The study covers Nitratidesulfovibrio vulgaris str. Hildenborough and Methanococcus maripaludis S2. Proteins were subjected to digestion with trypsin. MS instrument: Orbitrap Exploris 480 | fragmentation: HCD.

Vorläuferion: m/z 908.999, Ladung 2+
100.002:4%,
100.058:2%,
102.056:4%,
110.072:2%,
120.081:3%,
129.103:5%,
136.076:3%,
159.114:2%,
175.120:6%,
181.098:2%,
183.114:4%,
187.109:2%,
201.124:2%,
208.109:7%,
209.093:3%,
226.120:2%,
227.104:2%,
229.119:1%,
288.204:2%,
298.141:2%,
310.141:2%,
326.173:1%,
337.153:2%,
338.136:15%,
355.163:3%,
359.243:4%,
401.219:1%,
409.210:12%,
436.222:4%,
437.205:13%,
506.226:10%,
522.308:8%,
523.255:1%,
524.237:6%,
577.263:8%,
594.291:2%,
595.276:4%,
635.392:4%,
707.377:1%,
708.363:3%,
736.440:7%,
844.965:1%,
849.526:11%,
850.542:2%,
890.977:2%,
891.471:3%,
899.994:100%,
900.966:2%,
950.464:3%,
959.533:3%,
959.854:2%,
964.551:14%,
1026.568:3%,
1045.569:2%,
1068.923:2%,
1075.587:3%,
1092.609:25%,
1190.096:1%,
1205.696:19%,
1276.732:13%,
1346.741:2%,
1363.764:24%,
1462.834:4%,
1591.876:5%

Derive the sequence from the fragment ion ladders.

Precursor neutral mass is 1815.983 Da (m/z 908.999, charge state 2+).

y ladder (C-terminus first), start = water + proton (19.018):
y1 175.120: +156.102 = R
y2 288.204: +113.084 = L/I
y3 359.243: +71.039 = A
y4 522.308: +163.065 = Y
y5 635.392: +113.084 = L/I
y6 736.440: +101.048 = T
y7 849.526: +113.086 = L/I
y8 964.551: +115.025 = D
y9 1092.609: +128.058 = Q
y10 1205.696: +113.087 = L/I
y11 1276.732: +71.036 = A
y12 1363.764: +87.032 = S
y13 1462.834: +99.070 = V
y14 1591.876: +129.042 = E
The whole peptide (MH+) lies 225.11 above the last y ion, matching a gap consistent with P + Q

Reading from the N-terminal end, the b series starts at a proton (1.007):
b2 226.120: +225.113 = a gap consistent with P + Q
b3 355.163: +129.043 = E

The steps fix [225.113 Da]EVSALQDLTLYALR, where a mass stands for residues that they leave open. Any L could be I.

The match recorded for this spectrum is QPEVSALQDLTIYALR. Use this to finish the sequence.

QP accounts for the 225.113 gap (calc. 225.111).
Calculated mass 1815.973 Da; observed 1815.983 Da.

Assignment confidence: confident, 99%
Interpreted peaks: [(175.120, "y1"), (288.204, "y2"), (359.243, "y3"), (522.308, "y4"), (635.392, "y5"), (736.440, "y6"), (849.526, "y7"), (964.551, "y8"), (1092.609, "y9"), (1205.696, "y10"), (1276.732, "y11"), (1363.764, "y12"), (1462.834, "y13"), (1591.876, "y14"), (844.965, "y15 2+"), (226.120, "b2"), (355.163, "b3"), (1075.587, "y9-NH3"), (1346.741, "y12-NH3"), (208.109, "b2-H2O"), (209.093, "b2-NH3"), (337.153, "b3-H2O"), (338.136, "b3-NH3"), (436.222, "b4-H2O"), (437.205, "b4-NH3"), (523.255, "b5-H2O"), (524.237, "b5-NH3"), (594.291, "b6-H2O"), (595.276, "b6-NH3"), (707.377, "b7-H2O"), (708.363, "b7-NH3"), (950.464, "b9-H2O"), (899.994, "precursor-H2O 2+"), (159.114, "internal-VS-CO"), (187.109, "internal-VS"), (201.124, "internal-EV-CO"), (227.104, "internal-PE"), (229.119, "internal-EV"), (326.173, "internal-PEV"), (102.056, "imm(E)"), (136.076, "imm(Y)")]